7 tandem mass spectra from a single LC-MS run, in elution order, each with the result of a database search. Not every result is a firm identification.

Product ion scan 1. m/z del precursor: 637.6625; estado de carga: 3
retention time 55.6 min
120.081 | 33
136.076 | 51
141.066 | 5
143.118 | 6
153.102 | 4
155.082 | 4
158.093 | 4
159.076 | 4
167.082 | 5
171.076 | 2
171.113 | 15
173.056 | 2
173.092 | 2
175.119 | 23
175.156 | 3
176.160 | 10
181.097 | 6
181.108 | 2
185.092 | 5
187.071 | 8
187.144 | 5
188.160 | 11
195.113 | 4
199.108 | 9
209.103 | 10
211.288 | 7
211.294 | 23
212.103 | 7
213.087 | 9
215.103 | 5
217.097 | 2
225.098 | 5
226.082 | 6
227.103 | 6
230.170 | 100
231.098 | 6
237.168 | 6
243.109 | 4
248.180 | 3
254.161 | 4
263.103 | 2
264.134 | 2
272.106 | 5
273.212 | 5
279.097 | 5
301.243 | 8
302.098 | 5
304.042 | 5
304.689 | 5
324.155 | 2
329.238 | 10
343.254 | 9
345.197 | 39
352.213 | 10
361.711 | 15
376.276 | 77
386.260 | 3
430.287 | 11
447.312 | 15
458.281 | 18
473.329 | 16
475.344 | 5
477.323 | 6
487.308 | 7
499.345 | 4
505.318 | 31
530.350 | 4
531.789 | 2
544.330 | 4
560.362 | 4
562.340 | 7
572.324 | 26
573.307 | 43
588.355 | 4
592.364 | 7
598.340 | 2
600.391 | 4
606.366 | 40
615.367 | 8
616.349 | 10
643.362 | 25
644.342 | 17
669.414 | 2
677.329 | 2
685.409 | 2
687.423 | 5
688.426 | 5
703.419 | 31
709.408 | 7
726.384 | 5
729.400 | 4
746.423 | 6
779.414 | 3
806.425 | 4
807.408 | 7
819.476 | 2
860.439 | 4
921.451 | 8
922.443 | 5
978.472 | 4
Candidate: (+229.16)-DINAYN(+0.98)GETPTEK(+229.16) (prob. 80%); or (+229.16)-DIN(+0.98)AYNGETPTEK(+229.16) (prob. 20%)
Too few site-determining ions to place the modification firmly.
Matched peaks, taking the likeliest candidate:
  230.170 whole tag
  376.276 y1
  136.076 immonium Y
  606.366 y3
  345.197 b1
  703.419 y4
  505.318 y2
  572.324 b3
  643.362 b4
  458.281 b2
  430.287 a2
  352.213 y4 2+
  615.367 a4
  921.451 b6
  487.308 y2-H2O
  302.098 int N(+0.98)GE
  978.472 b7
  588.355 y3-H2O
  806.425 b5
  544.330 a3
  685.409 y4-H2O

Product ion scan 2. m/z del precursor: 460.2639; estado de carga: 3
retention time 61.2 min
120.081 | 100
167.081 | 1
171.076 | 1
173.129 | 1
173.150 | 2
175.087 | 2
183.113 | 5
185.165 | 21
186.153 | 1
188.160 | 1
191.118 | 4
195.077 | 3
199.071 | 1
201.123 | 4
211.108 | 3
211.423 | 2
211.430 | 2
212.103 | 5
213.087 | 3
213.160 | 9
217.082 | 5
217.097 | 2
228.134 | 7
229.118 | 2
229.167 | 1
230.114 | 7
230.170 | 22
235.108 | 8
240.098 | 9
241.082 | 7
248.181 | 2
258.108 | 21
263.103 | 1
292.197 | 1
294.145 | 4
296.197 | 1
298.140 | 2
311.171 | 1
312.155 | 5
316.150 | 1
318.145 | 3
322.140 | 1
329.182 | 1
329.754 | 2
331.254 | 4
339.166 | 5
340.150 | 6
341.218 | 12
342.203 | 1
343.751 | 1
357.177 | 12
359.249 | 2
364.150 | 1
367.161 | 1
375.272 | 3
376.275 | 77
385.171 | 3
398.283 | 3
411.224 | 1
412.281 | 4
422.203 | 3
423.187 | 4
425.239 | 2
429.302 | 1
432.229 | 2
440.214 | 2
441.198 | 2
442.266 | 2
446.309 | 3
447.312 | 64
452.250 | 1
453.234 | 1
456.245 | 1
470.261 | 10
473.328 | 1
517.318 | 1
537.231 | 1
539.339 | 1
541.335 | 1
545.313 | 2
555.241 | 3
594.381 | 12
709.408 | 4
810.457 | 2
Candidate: LVQEVTDFAK(+229.16) (prob. 99%)
Monoisotopic mass: 1377.7707 Da; Bonds covered: 8 of 9
Matched peaks:
  120.081 immonium F
  376.275 y1
  447.312 y2
  230.170 whole tag
  258.108 int QE
  185.165 a2
  357.177 int VQE
  594.381 y3
  341.218 b3
  470.261 b4
  240.098 int QE-H2O
  213.160 b2
  235.108 int DF-CO
  230.114 int QE-CO
  228.134 int VQ
  339.166 int VQE-H2O
  183.113 int VT-H2O
  217.082 int TD
  201.123 int VT
  709.408 y4
  211.108 int EV-H2O
  229.118 int EV
  359.249 y1-NH3
  442.266 a4
  810.457 y5
  298.140 int VTD-H2O
  453.234 b4-NH3
  452.250 b4-H2O
  199.071 int TD-H2O
  263.103 int DF
  364.150 int TDF
  429.302 y2-H2O
  316.150 int VTD
  173.129 int VT-CO
  456.245 int VQEV

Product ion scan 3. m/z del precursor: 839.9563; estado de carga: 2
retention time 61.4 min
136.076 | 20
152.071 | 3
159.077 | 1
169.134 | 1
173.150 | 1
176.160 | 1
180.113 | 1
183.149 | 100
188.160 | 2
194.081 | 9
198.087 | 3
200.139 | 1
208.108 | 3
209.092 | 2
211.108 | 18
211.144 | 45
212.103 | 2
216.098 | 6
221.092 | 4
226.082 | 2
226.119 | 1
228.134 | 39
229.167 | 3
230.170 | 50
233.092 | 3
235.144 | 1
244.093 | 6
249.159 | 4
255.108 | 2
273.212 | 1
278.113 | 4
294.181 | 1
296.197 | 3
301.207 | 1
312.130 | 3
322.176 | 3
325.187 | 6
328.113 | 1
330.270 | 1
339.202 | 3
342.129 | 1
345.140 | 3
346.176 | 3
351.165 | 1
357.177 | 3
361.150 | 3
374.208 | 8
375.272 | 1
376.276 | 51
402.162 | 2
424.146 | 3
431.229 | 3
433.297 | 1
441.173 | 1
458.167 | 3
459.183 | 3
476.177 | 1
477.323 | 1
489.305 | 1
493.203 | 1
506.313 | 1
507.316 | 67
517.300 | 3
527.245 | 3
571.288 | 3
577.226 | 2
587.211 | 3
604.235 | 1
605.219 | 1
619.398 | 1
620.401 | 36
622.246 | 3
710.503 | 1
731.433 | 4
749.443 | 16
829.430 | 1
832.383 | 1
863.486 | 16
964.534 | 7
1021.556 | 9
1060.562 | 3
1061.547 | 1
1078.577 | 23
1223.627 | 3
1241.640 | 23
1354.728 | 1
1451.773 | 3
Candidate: VQPIYGGTNEIMK(+229.16) (prob. 99%)
Monoisotopic mass: 1677.8963 Da; Bonds covered: 11 of 12
Matched peaks:
  183.149 int PI-CO
  507.316 y2
  376.276 y1
  230.170 whole tag
  211.144 int PI
  228.134 b2
  620.401 y3
  1241.640 y9
  1078.577 y8
  136.076 immonium Y
  211.108 b2-NH3
  863.486 y5
  749.443 y4
  1021.556 y7
  374.208 int PIY
  964.534 y6
  325.187 b3
  216.098 int TN
  244.093 int NE
  221.092 int YG
  731.433 y4-H2O
  278.113 int YGG
  345.140 int TNE
  431.229 int PIYG
  1451.773 y11
  198.087 int TN-H2O
  357.177 int NEI
  1223.627 y9-H2O
  1060.562 y8-H2O
  339.202 int QPI
  402.162 int GTNE
  226.082 int NE-H2O
  1354.728 y10
  1061.547 y8-NH3
  200.139 a2
  226.119 int QP
  159.077 int GT
  489.305 y2-H2O

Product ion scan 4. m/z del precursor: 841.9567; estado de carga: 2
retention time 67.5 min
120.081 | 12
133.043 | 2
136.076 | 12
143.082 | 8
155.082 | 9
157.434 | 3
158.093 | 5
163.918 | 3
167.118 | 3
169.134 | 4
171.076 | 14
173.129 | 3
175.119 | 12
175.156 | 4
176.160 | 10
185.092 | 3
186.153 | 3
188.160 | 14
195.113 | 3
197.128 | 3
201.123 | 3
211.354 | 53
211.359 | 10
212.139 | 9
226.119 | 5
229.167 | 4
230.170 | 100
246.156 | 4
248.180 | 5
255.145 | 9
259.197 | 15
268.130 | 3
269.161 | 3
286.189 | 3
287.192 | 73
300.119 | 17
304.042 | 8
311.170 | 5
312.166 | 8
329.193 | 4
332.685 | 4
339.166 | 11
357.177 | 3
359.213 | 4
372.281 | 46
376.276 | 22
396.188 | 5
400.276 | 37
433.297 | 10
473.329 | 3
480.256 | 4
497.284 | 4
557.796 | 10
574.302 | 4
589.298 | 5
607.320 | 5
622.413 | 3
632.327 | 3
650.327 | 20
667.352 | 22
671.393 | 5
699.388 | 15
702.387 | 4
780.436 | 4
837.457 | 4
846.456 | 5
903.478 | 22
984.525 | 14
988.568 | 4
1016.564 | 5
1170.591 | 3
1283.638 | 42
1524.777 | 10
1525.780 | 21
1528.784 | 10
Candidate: (+229.16)-GLP(+15.99)GEFGLP(+15.99)GPAGPR (prob. 75%); or other (prob. 25%)
Matched peaks:
  230.170 whole tag
  287.192 b1
  372.281 a2
  1283.638 y13
  400.276 b2
  903.478 b7
  667.352 y7
  650.327 y7-NH3
  300.119 int P(+15.99)GE
  699.388 b5
  259.197 a1
  171.076 int P(+15.99)G
  984.525 y10
  175.119 y1
  120.081 immonium F
  339.166 int P(+15.99)GPA
  155.082 int GP
  255.145 y2-NH3
  143.082 int P(+15.99)G-CO
  312.166 y3-NH3
  226.119 int GPA
  846.456 b6
  158.093 y1-NH3
  671.393 a5
  1016.564 b8
  396.188 int P(+15.99)GPAG
  837.457 y9
  780.436 y8
  329.193 y3
  480.256 y5-NH3
  497.284 y5
  988.568 a8
  1170.591 y12
  268.130 int P(+15.99)GP

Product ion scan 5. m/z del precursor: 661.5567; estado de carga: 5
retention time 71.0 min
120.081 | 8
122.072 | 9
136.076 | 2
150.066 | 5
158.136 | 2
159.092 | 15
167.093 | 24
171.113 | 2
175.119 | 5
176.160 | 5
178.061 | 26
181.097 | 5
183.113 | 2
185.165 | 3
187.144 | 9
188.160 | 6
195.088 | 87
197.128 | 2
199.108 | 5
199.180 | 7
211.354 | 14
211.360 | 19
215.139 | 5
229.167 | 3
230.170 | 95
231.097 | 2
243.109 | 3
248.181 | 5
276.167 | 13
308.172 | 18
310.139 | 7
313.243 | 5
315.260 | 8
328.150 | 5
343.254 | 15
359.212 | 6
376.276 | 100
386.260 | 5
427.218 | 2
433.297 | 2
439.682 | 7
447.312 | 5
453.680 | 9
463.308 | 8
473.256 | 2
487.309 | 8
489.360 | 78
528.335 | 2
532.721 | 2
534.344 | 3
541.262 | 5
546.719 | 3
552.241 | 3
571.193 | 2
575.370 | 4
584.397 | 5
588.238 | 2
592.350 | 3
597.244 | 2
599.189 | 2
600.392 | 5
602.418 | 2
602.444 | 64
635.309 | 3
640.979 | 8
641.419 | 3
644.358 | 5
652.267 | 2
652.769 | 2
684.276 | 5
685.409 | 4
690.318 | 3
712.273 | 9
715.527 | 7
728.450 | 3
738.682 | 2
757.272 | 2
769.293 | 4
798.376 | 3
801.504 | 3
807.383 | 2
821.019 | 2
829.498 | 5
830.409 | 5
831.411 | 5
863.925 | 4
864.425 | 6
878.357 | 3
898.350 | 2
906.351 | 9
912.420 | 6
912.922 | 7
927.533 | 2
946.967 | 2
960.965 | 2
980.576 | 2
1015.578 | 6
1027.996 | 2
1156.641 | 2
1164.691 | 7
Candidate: GHIEDC(+57.02)GHWTQIEK(+229.16)PTEVNQILIK(+229.16) (prob. 99%)
Monoisotopic mass: 3302.7487 Da; Bonds covered: 13 of 23
Matched peaks:
  376.276 y1
  230.170 whole tag
  195.088 b2
  489.360 y2
  602.444 y3
  167.093 a2
  308.172 b3
  159.092 immonium W
  906.351 b8
  453.680 b8 2+
  712.273 b6
  487.309 int EK(+229.16)
  640.979 b14 3+
  715.527 y4
  310.139 int PTE-H2O
  600.392 int IEK(+229.16)
  328.150 int PTE
  199.108 int PT
  181.097 int PT-H2O
  541.262 int PTEVN
  684.276 a6
  769.293 b7
  685.409 int EK(+229.16)PT
  243.109 int NQ
  878.357 a8
  728.450 int QIEK(+229.16)
  546.719 b9 2+
  552.241 b5
  960.965 b14 2+
  652.769 b11-H2O 2+ iso1
  597.244 b10 2+
  652.267 b11-H2O 2+
  588.238 b10-H2O 2+
  171.113 int PT-CO
  427.218 int PTEV
  231.097 int TE

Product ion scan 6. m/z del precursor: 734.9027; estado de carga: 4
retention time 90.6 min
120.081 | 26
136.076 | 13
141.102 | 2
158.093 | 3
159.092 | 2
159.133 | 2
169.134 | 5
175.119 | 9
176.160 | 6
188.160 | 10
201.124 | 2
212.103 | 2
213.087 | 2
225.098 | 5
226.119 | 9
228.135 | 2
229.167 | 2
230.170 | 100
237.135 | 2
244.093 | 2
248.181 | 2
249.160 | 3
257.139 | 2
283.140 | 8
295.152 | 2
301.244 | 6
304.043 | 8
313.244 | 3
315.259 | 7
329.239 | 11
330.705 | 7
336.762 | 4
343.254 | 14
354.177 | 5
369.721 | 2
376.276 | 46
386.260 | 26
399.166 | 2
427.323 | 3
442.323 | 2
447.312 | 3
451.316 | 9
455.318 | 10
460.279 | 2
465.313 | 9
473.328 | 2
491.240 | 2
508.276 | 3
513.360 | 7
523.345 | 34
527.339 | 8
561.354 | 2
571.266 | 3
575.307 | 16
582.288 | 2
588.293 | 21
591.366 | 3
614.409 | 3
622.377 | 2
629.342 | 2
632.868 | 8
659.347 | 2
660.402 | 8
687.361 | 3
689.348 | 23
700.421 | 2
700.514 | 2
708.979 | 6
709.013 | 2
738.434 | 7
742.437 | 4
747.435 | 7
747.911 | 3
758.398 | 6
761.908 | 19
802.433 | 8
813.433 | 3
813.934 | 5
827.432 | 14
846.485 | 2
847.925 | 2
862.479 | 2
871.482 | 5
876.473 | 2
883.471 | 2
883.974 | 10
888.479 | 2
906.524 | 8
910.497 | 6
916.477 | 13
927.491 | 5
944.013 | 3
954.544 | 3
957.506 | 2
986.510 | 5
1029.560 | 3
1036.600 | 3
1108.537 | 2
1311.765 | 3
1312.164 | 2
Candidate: (+229.16)-LK(+229.16)TQPTDEEMLFIYSHFK(+229.16) + a sodium ion in place of a proton (+21.982 Da) (site open) (prob. 90%)
Matched peaks:
  230.170 whole tag
  376.276 y1
  523.345 y2
  120.081 immonium F
  761.908 b9 2+
  827.432 b10 2+
  343.254 b1
  136.076 immonium Y
  883.974 b11 2+
  465.313 b4 2+
  660.402 y3
  632.868 b7 2+
  330.705 y3 2+
  315.259 a1
  747.435 y4
  910.497 y5
  957.506 b12 2+
  700.514 b2

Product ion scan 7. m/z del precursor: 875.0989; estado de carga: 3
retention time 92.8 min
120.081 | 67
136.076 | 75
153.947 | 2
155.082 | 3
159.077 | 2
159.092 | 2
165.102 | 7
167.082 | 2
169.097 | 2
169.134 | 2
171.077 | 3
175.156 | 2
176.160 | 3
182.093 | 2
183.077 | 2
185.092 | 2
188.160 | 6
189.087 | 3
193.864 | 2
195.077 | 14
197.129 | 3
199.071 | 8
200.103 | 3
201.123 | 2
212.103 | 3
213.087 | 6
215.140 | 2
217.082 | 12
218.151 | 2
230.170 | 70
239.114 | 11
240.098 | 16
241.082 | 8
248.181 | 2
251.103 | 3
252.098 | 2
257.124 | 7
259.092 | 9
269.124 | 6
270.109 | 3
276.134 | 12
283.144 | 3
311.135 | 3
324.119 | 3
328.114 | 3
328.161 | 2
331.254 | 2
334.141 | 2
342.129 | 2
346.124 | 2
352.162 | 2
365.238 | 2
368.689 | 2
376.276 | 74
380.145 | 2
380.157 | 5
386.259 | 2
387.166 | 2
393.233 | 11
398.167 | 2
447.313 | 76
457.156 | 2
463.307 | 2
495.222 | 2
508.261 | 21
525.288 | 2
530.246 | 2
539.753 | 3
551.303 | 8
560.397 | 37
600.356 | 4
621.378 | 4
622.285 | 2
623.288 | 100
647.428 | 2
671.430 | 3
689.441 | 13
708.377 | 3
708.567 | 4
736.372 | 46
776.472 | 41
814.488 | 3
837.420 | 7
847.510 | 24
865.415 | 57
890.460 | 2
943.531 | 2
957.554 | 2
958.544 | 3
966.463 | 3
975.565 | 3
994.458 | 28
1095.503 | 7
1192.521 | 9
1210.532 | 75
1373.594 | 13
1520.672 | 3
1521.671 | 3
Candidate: (+229.16)-YDDIEETN(+0.98)YFQQASELAK(+229.16) (prob. 99%)
Monoisotopic mass: 2622.2743 Da; Bonds covered: 17 of 17
Matched peaks:
  623.288 b3
  447.313 y2
  1210.532 b8
  136.076 immonium Y
  376.276 y1
  230.170 whole tag
  120.081 immonium F
  865.415 b5
  736.372 b4
  776.472 y5
  560.397 y3
  994.458 b6
  847.510 y6
  508.261 b2
  689.441 y4
  1373.594 b9
  276.134 int FQ
  217.082 int TN(+0.98)
  393.233 b1
  1192.521 b8-H2O
  259.092 int EE
  199.071 int TN(+0.98)-H2O
  241.082 int EE-H2O
  1095.503 b7
  837.420 a5
  257.124 int QQ
  958.544 y7-NH3
  671.430 y4-H2O
  975.565 y7
  966.463 a6
  200.103 int QA
  708.377 a4
  1521.671 b10 iso1
  328.114 int ETN(+0.98)-H2O
  189.087 int TN(+0.98)-CO
  1520.672 b10
  365.238 a1
  957.554 y7-H2O
  328.161 int QQA
  380.145 int TN(+0.98)Y
  159.077 int AS
  346.124 int ETN(+0.98)

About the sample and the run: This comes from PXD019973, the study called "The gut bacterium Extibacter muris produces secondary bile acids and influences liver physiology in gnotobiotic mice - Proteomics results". This one is from Mus musculus. The sample: material: liver. Proteins were subjected to digestion with trypsin. Note that the instrument was Q Exactive HF.